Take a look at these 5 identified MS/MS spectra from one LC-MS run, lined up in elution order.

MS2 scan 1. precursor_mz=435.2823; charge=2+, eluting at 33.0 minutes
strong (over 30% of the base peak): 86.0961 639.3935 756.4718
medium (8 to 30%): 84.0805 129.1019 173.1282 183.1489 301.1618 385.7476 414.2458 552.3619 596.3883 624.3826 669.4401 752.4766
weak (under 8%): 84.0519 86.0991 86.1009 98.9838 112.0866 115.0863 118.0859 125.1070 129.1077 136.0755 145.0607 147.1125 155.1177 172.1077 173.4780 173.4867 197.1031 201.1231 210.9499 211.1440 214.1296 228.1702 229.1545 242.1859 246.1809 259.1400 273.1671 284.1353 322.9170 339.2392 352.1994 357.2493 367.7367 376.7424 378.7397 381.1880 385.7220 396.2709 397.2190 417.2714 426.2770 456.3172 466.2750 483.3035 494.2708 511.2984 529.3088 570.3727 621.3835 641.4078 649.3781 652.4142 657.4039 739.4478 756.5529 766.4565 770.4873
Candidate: LSGRPLKV [0.90]
Precursor neutral mass: 868.550 Da
Labelled peaks:
| m/z | ion |
|---|---|
| 118.0859 | y1 |
| 246.1809 | y2 |
| 456.3172 | y4 |
| 669.4401 | y6 |
| 756.4718 | y7 |
| 378.7397 | y7++ |
| 201.1231 | b2 |
| 414.2458 | b4 |
| 511.2984 | b5 |
| 624.3826 | b6 |
| 752.4766 | b7 |
| 376.7424 | b7++ |
| 228.1702 | y2-H2O |
| 229.1545 | y2-NH3 |
| 652.4142 | y6-NH3 |
| 739.4478 | y7-NH3 |
| 397.2190 | b4-NH3 |
| 494.2708 | b5-NH3 |
| 367.7367 | b7-H2O++ |
| 173.1282 | a2 |
| 483.3035 | a5 |
| 596.3883 | a6 |
| 426.2770 | precursor-H2O++ |
| 145.0607 | int. SG |
| 183.1489 | int. PL-CO |
| 211.1440 | int. PL |
| 214.1296 | int. GR |
| 242.1859 | int. LK |
| 301.1618 | int. SGR |
| 339.2392 | int. PLK |
| 84.0805 | imm(K-NH3) |
| 86.0961 | imm(L/I) |
| 112.0866 | imm(R-NH3) |

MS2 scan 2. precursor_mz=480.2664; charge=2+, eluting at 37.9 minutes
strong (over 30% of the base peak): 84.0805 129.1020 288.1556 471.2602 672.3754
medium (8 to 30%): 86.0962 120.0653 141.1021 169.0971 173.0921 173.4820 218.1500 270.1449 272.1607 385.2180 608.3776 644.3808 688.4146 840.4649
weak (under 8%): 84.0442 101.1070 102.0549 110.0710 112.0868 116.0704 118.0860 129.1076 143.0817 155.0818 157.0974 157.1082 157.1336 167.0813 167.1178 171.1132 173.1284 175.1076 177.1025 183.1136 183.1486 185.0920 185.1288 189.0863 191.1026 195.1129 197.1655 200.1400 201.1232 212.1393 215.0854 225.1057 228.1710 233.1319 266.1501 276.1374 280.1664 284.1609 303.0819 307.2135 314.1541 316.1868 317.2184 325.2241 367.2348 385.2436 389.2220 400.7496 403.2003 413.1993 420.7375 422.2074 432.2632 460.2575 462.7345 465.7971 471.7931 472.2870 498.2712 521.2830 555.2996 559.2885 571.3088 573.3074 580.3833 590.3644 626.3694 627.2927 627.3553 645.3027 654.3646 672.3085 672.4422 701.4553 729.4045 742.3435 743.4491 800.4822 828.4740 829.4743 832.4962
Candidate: KM(+15.99)LPSVPAT [0.99]
Precursor neutral mass: 958.518 Da
Labelled peaks:
| m/z | ion |
|---|---|
| 120.0653 | y1 |
| 191.1026 | y2 |
| 288.1556 | y3 |
| 571.3088 | y6 |
| 276.1374 | b2 |
| 389.2220 | b3 |
| 573.3074 | b5 |
| 672.3754 | b6 |
| 385.2180 | b7++ |
| 840.4649 | b8 |
| 420.7375 | b8++ |
| 102.0549 | y1-H2O |
| 173.0921 | y2-H2O |
| 270.1449 | y3-H2O |
| 212.1393 | b2-CH4SO |
| 325.2241 | b3-CH4SO |
| 555.2996 | b5-H2O |
| 608.3776 | b6-CH4SO |
| 654.3646 | b6-H2O |
| 101.1070 | a1 |
| 471.2602 | precursor-H2O++ |
| 141.1021 | int. PA-CO |
| 157.0974 | int. PS-CO |
| 167.0813 | int. PS-H2O |
| 169.0971 | int. PA |
| 185.0920 | int. PS |
| 266.1501 | int. PSV-H2O |
| 284.1609 | int. PSV |
| 84.0805 | imm(K-NH3) |
| 86.0962 | imm(L/I) |
Likely interfering peptide: KMTVAIVKA/2 at m/z 480.80, with y2 218.1500, y3 317.2184, b4 460.2575, b6 644.3808, y7 701.4553, b7 743.4491, y8 832.4962

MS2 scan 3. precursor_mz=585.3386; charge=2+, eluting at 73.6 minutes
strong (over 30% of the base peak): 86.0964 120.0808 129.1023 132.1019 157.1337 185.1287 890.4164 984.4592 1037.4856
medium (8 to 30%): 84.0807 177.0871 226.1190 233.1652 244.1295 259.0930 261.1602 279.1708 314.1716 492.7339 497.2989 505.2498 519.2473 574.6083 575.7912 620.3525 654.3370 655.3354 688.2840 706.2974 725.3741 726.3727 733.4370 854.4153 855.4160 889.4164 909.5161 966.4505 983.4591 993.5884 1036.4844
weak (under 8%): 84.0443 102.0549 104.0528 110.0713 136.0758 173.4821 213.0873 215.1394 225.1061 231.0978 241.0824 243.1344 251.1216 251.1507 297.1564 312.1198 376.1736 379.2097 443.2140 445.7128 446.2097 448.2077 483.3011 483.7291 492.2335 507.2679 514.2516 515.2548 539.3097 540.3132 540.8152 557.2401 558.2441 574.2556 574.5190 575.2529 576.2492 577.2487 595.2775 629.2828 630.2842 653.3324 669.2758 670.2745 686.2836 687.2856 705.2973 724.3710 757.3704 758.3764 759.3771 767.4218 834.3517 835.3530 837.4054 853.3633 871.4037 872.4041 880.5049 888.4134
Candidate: FLLQQHLISA [0.95]
Precursor neutral mass: 1168.663 Da
Labelled peaks:
| m/z | ion |
|---|---|
| 177.0871 | y2 |
| 540.3132 | y5 |
| 909.5161 | y8 |
| 261.1602 | b2 |
| 767.4218 | b6 |
| 880.5049 | b7 |
| 993.5884 | b8 |
| 497.2989 | b8++ |
| 540.8152 | b9++ |
| 233.1652 | a2 |
| 379.2097 | int. QHL |
| 507.2679 | int. LQQH |
| 84.0443 | imm(Q-NH3) |
| 86.0964 | imm(L/I) |
| 110.0713 | imm(H) |
| 120.0808 | imm(F) |
Likely interfering peptide: ALEEADKMFL/2 at m/z 583.79, with y1 132.1019, b2 185.1287, y2 279.1708, b3 314.1716, b4 443.2140, b5 514.2516, b6 629.2828, y5 653.3324, y6 724.3710, b7 757.3704, b8 888.4134

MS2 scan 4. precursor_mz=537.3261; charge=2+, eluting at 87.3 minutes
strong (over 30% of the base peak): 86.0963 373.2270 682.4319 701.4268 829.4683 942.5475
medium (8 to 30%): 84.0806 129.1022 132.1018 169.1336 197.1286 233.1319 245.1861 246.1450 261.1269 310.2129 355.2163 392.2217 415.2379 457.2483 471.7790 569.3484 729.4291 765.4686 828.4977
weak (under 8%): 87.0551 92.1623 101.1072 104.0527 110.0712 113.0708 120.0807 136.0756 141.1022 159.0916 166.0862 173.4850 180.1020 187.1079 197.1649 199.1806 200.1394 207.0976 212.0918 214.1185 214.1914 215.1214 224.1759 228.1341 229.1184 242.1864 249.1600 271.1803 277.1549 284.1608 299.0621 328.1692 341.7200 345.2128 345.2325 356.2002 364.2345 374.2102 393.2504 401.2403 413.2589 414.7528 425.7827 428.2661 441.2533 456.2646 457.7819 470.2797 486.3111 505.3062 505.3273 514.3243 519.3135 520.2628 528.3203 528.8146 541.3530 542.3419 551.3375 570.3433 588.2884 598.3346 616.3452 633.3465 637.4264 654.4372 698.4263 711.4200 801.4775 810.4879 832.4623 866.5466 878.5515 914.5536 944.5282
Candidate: KLMPVIM(+15.99)II [0.99]
Precursor neutral mass: 1072.638 Da
Labelled peaks:
| m/z | ion |
|---|---|
| 132.1018 | y1 |
| 245.1861 | y2 |
| 392.2217 | y3 |
| 505.3062 | y4 |
| 701.4268 | y6 |
| 832.4623 | y7 |
| 242.1864 | b2 |
| 373.2270 | b3 |
| 470.2797 | b4 |
| 569.3484 | b5 |
| 682.4319 | b6 |
| 341.7200 | b6++ |
| 829.4683 | b7 |
| 415.2379 | b7++ |
| 942.5475 | b8 |
| 471.7790 | b8++ |
| 374.2102 | y3-H2O |
| 637.4264 | y6-CH4SO |
| 224.1759 | b2-H2O |
| 355.2163 | b3-H2O |
| 356.2002 | b3-NH3 |
| 551.3375 | b5-H2O |
| 765.4686 | b7-CH4SO |
| 878.5515 | b8-CH4SO |
| 101.1072 | a1 |
| 214.1914 | a2 |
| 345.2325 | a3 |
| 541.3530 | a5 |
| 654.4372 | a6 |
| 801.4775 | a7 |
| 914.5536 | a8 |
| 505.3273 | precursor-CH4SO++ |
| 528.3203 | precursor-H2O++ |
| 528.8146 | precursor-NH3++ |
| 169.1336 | int. PV-CO |
| 197.1286 | int. PV |
| 233.1319 | int. IM(+15.99)-CO |
| 261.1269 | int. IM(+15.99) |
| 310.2129 | int. PVI |
| 328.1692 | int. MPV |
| 441.2533 | int. LMPV |
| 457.2483 | int. PVIM(+15.99) |
| 84.0806 | imm(K-NH3) |
| 86.0963 | imm(L/I) |
| 104.0527 | imm(M) |

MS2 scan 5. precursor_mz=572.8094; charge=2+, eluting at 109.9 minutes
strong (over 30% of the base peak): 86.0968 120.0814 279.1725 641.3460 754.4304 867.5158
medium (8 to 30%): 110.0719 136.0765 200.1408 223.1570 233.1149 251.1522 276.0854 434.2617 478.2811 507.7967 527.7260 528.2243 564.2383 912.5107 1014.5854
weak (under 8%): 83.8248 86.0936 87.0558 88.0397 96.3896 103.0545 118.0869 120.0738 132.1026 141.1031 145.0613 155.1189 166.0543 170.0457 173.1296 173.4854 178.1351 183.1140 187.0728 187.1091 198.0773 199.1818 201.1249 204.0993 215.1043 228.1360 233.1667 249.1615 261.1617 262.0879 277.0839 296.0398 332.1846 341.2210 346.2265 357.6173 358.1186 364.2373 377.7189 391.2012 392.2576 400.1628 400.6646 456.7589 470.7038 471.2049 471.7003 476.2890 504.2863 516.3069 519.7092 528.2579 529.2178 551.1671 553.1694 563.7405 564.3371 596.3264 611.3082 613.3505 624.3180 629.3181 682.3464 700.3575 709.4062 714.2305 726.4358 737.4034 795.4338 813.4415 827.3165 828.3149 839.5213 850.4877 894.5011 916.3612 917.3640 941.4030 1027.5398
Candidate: SLADELALVDV [0.99]
Precursor neutral mass: 1143.604 Da
Labelled peaks:
| m/z | ion |
|---|---|
| 118.0869 | y1 |
| 233.1149 | y2 |
| 332.1846 | y3 |
| 516.3069 | y5 |
| 201.1249 | b2 |
| 629.3181 | b6 |
| 700.3575 | b7 |
| 813.4415 | b8 |
| 912.5107 | b9 |
| 1027.5398 | b10 |
| 215.1043 | y2-H2O |
| 183.1140 | b2-H2O |
| 611.3082 | b6-H2O |
| 682.3464 | b7-H2O |
| 795.4338 | b8-H2O |
| 894.5011 | b9-H2O |
| 173.1296 | a2 |
| 86.0968 | imm(L/I) |
| 88.0397 | imm(D) |
Likely interfering peptide: HLINYIIFL/2 at m/z 573.34, with y1 132.1026, b2 251.1522, y2 279.1725, b3 364.2373, y3 392.2576, b4 478.2811, b5 641.3460, b6 754.4304, b7 867.5158, b8 1014.5854

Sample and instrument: The origin of the sample is Homo sapiens. Sample details: run type: fraction series; strain: SK-N-MC expressing HLA-A*02:01; material: cells; health: Ewing sarcoma; treatment: interferon gamma; dose: 100 IU/mL; time: 24 h; extract: HLA class I peptides (bb7.2 immunoprecipitation); fraction: 5. Peptides analyzed as is, no protease digest. Instrument: Orbitrap Fusion; fragmentation: HCD.